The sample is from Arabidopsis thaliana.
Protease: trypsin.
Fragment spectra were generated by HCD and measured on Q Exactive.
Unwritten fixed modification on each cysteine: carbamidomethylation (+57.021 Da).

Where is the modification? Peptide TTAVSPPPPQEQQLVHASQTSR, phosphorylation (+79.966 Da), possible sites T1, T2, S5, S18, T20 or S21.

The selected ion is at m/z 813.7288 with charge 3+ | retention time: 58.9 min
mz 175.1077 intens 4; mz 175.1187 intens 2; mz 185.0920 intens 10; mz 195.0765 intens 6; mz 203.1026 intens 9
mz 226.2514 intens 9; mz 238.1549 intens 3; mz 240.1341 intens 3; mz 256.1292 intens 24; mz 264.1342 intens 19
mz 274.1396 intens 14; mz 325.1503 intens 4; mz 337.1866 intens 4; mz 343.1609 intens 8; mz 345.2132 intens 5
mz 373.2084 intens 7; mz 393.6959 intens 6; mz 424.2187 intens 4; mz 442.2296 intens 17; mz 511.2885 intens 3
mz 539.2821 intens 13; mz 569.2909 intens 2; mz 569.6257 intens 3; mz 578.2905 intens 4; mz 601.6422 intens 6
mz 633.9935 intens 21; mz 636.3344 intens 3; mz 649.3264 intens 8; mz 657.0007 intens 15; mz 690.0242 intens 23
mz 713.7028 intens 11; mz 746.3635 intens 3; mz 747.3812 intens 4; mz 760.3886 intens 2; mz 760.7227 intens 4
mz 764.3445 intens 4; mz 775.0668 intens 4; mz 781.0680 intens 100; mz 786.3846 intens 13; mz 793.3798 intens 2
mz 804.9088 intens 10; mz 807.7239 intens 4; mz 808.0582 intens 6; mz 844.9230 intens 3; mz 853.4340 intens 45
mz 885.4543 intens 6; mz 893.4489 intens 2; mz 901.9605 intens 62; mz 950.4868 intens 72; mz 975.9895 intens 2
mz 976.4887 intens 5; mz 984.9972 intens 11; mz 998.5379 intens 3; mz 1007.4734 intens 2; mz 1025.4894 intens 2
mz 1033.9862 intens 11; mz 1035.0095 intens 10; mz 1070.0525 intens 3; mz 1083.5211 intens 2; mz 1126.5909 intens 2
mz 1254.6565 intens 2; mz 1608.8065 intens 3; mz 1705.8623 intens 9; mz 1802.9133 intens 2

S5 is the modified position, so the peptide reads TTAVS[Phospho]PPPPQEQQLVHASQTSR. For b2 at 203.1026, b3 at 274.1396 and y18(2+) at 1033.9862, S5 gives a match and placement on T2 gives none. For b2 at 203.1026, b3 at 274.1396 and y18(2+) at 1033.9862, S5 gives a match and placement on T1 gives none. Evidence: y15(2+) at 853.4340, y16(2+) at 901.9605 and y17(2+) at 950.4868. Fits S5. Does not fit S18.

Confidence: 0.99
Explained peaks:
ion	m/z
y1	175.1187
y5	578.2905
y6	649.3264
y7	786.3846
y7(2+)	393.6959
y8	885.4543
y9	998.5379
y10	1126.5909
y11	1254.6565
y14	1608.8065
y14(2+)	804.9088
y15	1705.8623
y15(2+)	853.4340
y16	1802.9133
y16(2+)	901.9605
y17(2+)	950.4868
y18(2+)	1033.9862
y19(2+)	1083.5211
y20(3+)	746.3635
b2	203.1026
b3	274.1396
b4	373.2084
y13-18(2+)	747.3812
y15-17(2+)	844.9230
y16-17(2+)	893.4489
y18-98(2+)	984.9972
y20-98(2+)	1070.0525
b2-18	185.0920
b3-18	256.1292
b5-98	442.2296
b6-98	539.2821
b7-98	636.3344
a2	175.1077
a4	345.2132
precursor-98(3+)	781.0680
precursor-18(3+)	807.7239
precursor-17(3+)	808.0582